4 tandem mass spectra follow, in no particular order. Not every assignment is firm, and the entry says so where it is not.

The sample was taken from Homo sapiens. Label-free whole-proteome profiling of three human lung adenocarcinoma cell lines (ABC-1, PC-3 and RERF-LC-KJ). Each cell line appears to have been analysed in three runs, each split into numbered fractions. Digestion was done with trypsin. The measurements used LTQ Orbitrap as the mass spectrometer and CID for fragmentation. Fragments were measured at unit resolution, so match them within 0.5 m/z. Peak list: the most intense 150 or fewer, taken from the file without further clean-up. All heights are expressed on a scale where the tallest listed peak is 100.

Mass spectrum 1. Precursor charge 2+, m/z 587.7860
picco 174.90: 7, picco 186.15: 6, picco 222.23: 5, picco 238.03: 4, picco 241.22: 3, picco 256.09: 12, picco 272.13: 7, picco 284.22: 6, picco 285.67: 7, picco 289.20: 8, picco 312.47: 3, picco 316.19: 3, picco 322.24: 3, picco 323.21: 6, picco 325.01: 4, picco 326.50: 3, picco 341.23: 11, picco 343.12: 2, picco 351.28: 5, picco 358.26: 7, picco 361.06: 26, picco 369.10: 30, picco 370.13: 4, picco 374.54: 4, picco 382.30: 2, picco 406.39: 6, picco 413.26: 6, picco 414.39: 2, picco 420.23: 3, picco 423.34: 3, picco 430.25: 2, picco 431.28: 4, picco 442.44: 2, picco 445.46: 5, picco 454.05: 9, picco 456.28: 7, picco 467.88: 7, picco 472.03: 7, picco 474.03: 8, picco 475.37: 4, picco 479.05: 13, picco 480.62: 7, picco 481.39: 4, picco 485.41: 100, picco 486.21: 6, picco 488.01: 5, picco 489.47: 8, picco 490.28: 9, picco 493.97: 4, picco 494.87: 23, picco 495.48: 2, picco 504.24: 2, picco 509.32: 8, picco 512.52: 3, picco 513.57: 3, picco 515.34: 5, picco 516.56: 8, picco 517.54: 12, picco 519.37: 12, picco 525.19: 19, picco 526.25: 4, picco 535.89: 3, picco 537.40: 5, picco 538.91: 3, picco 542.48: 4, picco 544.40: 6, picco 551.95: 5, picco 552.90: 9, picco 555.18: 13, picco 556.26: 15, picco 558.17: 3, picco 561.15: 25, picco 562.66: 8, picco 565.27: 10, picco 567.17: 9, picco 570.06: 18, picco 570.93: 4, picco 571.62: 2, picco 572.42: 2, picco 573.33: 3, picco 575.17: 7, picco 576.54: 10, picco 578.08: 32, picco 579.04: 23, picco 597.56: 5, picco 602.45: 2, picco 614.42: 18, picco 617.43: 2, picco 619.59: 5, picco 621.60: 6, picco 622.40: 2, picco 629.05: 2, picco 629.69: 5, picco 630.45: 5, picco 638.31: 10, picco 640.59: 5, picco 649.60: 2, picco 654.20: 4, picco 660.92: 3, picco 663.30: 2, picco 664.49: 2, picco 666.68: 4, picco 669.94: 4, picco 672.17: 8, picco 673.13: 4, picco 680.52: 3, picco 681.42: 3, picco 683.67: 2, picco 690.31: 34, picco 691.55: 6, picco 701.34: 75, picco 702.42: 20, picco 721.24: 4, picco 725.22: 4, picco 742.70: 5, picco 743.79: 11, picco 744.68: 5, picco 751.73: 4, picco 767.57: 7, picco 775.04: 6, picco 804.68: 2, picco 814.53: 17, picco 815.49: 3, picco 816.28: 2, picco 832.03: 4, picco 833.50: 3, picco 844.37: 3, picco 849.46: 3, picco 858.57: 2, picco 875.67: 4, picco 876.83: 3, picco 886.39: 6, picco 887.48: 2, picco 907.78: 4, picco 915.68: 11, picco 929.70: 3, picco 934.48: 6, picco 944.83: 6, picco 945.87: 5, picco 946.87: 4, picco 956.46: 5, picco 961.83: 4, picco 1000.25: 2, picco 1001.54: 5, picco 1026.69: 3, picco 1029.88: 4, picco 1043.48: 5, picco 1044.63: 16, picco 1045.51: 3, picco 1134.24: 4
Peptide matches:
  AADCISEPVNR (confidence 90%)
Observed mass: 1173.557 Da
Annotation: y2 289.20; b4-H2O 343.12; b4 361.06; y4 485.41; y4 13C 486.21; b6 561.15; y5 614.42; b7-H2O 672.17; b7-H2O 13C 673.13; b7 690.31; y6 701.34; y6 13C 702.42; y7 814.53; y7 13C 815.49; b9 886.39; b9 13C 887.48

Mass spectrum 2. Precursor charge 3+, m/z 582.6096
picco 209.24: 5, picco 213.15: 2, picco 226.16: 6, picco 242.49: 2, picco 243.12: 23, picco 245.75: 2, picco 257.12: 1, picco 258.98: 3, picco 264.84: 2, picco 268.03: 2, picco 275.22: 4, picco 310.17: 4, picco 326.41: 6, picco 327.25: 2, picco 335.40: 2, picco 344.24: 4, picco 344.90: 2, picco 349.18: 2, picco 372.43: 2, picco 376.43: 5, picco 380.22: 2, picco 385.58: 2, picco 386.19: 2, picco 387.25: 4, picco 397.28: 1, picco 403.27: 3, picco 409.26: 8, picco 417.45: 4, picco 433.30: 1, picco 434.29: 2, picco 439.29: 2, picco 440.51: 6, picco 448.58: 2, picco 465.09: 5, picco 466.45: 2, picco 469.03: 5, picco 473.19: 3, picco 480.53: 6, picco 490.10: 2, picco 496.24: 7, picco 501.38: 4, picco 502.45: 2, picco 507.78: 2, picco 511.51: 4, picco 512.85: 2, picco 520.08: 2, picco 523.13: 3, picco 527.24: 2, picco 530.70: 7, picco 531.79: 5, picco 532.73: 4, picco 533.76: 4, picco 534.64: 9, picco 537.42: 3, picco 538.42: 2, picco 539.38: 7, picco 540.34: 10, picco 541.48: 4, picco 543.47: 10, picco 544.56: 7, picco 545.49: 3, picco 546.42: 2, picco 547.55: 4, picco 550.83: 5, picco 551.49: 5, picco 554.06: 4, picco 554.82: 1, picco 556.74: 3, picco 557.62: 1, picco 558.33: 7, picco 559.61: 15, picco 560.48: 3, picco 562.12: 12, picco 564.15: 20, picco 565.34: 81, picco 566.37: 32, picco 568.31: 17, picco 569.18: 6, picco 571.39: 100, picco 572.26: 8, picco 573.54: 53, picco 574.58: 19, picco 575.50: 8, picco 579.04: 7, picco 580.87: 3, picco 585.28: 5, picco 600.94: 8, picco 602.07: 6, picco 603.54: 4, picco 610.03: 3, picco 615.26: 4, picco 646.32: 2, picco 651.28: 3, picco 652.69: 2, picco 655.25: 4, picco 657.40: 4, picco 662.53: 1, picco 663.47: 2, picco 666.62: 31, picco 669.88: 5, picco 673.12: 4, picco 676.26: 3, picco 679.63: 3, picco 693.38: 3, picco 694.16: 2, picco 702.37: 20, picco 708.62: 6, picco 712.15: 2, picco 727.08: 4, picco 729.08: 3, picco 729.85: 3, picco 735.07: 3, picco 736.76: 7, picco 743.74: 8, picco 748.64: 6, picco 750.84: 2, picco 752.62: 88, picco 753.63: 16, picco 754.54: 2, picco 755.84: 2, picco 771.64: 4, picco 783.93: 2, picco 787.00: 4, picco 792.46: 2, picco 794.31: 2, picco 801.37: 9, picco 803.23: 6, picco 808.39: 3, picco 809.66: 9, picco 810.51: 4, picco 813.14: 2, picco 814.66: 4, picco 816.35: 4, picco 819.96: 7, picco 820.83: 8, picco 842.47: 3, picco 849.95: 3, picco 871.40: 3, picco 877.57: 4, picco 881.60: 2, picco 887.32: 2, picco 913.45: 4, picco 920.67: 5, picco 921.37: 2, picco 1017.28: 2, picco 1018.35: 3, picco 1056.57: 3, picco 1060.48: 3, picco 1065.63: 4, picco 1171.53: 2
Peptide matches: no peptide assigned
Observed mass: 1744.807 Da

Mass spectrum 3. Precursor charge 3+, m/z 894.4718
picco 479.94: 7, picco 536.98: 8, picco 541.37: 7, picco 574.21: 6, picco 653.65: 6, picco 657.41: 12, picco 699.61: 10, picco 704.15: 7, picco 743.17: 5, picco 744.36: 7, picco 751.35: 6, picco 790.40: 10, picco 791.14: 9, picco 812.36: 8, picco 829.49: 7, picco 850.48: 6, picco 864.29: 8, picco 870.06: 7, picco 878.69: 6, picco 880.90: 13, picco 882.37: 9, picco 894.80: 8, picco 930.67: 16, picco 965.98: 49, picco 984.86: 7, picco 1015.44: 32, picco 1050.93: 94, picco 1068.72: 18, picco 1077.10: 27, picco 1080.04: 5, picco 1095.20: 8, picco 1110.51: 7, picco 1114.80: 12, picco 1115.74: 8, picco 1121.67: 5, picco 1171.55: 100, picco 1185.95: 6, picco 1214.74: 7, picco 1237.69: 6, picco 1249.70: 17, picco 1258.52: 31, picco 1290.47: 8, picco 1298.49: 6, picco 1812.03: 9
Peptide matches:
  EGEEADAPGVIPGIVGAVVVAVAGAISSF (confidence 60%)
  none of these (confidence 40%)
Observed mass: 2680.394 Da
Annotation: y8 751.35; b19++ 880.90; b20++ 930.67; b21++ 965.98; b22++ 1015.44; b23++ 1050.93; b11 1068.72; b25++ 1114.80; b26++ 1171.55; b28-H2O++ 1249.70; b28++ 1258.52

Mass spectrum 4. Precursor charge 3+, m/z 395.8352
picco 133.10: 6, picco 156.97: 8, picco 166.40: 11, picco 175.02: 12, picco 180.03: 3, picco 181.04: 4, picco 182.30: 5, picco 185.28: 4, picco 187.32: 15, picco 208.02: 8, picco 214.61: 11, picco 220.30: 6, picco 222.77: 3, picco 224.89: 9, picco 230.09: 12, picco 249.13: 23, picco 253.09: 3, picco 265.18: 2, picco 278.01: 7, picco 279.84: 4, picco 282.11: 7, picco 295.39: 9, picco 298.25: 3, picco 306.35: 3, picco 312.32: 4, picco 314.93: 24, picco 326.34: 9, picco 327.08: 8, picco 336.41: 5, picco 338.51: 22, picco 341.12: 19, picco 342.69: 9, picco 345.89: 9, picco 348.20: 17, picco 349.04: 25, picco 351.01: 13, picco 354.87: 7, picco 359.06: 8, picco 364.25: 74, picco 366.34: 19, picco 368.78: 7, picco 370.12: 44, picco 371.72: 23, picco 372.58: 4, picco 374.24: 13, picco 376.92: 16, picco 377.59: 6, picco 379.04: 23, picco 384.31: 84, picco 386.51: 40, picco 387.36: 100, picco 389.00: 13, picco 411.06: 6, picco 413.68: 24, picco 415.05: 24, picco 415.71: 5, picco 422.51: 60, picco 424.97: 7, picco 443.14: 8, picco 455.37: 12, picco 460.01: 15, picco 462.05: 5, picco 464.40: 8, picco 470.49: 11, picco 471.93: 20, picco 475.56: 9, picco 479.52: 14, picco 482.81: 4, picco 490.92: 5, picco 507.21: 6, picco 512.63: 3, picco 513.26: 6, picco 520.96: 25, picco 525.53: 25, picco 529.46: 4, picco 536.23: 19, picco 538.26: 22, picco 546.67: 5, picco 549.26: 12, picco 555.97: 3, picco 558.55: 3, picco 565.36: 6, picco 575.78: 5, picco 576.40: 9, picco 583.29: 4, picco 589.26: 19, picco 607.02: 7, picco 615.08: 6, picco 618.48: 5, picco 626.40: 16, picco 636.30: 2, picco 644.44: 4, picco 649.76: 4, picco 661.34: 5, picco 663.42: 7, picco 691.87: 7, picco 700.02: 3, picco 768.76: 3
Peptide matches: no confident match
Observed mass: 1184.484 Da